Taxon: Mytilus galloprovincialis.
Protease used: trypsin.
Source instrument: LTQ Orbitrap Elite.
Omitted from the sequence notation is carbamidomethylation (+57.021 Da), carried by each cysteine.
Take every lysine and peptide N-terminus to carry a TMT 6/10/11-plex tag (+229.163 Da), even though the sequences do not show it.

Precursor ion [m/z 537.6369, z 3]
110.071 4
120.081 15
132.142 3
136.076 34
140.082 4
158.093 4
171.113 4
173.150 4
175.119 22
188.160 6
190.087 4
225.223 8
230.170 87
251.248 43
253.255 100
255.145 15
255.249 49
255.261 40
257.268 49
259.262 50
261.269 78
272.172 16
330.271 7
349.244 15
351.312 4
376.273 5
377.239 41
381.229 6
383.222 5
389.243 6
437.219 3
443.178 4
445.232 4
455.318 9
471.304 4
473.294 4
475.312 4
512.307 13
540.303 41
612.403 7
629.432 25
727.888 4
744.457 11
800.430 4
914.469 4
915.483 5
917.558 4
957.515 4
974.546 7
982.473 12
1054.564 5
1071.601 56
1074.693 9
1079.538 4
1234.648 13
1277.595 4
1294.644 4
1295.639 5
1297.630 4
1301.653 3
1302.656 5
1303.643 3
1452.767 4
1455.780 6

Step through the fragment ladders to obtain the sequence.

The precursor sits at m/z 537.6369 with charge 3+, so the neutral mass is 1609.889 Da.

The y series goes from the C-terminus, and its starting value is water plus a proton (19.018):
y1 175.119: +156.101 = R
y2 272.172: +97.053 = P
y3 629.432: +357.260 = K(+229.16)
y4 744.457: +115.025 = D
y6 974.546: +230.089 = tentatively E + T, or M + V, order unknown
y7 1071.601: +97.055 = P
Mass difference, last y ion to MH+: 539.30 = tentatively F + Y, after taking off the terminal +229.16, order unknown

b ions in order from the N-terminus, measured from a proton (1.007):
b1 377.239: +376.232 = F with the terminal +229.16
b2 540.303: +163.064 = Y
b? 982.473: +442.170 = an unread stretch
From: last b ion; to: whole peptide (MH+ - H2O); difference: 610.41 = an unread stretch

Result: FYP<230.089>DKPR, incomplete where a mass is shown.

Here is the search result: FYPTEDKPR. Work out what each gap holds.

230.089 = TE (calculated 230.090)
The peptide's calculated mass is 1609.887 Da.

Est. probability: 0.99
Peak annotations:
- y1, 175.119
- y2, 272.172
- y3, 629.432
- y4, 744.457
- y6, 974.546
- y7, 1071.601
- b1, 377.239
- b2, 540.303
- b6, 982.473
- y1-NH3, 158.093
- y2-NH3, 255.145
- y3-NH3, 612.403
- y6-NH3, 957.515
- y7-NH3, 1054.564
- a1, 349.244
- a2, 512.307
- int. PTED, 443.178
- imm(F), 120.081
- imm(Y), 136.076
- whole tag, 230.170